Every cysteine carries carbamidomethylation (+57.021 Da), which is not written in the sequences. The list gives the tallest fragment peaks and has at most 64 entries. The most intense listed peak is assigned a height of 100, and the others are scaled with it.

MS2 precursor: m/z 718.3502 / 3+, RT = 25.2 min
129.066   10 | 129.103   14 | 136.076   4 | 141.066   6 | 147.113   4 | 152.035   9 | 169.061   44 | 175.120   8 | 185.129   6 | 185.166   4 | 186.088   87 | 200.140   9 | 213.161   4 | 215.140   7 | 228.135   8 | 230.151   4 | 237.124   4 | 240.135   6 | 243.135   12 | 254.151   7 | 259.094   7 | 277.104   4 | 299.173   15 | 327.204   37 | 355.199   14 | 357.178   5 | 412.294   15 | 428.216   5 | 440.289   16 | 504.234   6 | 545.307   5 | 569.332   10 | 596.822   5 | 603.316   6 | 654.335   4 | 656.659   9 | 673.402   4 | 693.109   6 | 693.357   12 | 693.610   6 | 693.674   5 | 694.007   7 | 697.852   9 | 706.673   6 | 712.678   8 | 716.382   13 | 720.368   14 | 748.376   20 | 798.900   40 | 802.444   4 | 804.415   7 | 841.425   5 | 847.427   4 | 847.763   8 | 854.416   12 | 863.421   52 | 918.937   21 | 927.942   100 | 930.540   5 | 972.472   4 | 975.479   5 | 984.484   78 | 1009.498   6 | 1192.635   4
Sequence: GQIDETTSEFDKEKLQER - 70% or GQIEDTTSEFDKEKLQER - 20%
Two adjacent residues could be the other way round.
Observed mass: 2152.029 Da
Fragment matches for the leading candidate:
129.066   10 none | 129.103   14 none | 136.076   4 none | 141.066   6 none | 147.113   4 none | 152.035   9 none | 169.061   44 b2-NH3 | 175.120   8 y1 | 185.129   6 none | 185.166   4 none | 186.088   87 b2 | 200.140   9 none | 213.161   4 none | 215.140   7 none | 228.135   8 none | 230.151   4 none | 237.124   4 none | 240.135   6 none | 243.135   12 none | 254.151   7 none | 259.094   7 none | 277.104   4 none | 299.173   15 b3 | 327.204   37 none | 355.199   14 none | 357.178   5 QID internal | 412.294   15 none | 428.216   5 none | 440.289   16 none | 504.234   6 none | 545.307   5 y4 | 569.332   10 none | 596.822   5 y9++ | 603.316   6 none | 654.335   4 none | 656.659   9 y16+++ | 673.402   4 y5 | 693.109   6 none | 693.357   12 none | 693.610   6 none | 693.674   5 none | 694.007   7 none | 697.852   9 none | 706.673   6 none | 712.678   8 precursor-NH3+++ | 716.382   13 none | 720.368   14 none | 748.376   20 none | 798.900   40 none | 802.444   4 y6 | 804.415   7 none | 841.425   5 none | 847.427   4 none | 847.763   8 none | 854.416   12 none | 863.421   52 none | 918.937   21 y15-H2O++ | 927.942   100 y15++ | 930.540   5 y7 | 972.472   4 none | 975.479   5 y16-H2O++ | 984.484   78 y16++ | 1009.498   6 none | 1192.635   4 y9

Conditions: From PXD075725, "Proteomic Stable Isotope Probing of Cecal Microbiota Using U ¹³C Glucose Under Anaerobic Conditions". Recorded for this sample: organism: mouse cecal microbiota; treatment: 100% U-13C glucose labelling; medium: deoxygenated M9 medium with 0.3 g/L sodium thioglycolate; setting: anaerobic incubation. Digestion enzyme: trypsin. The instrument in this experiment was Orbitrap Fusion Lumos; ions were fragmented by HCD.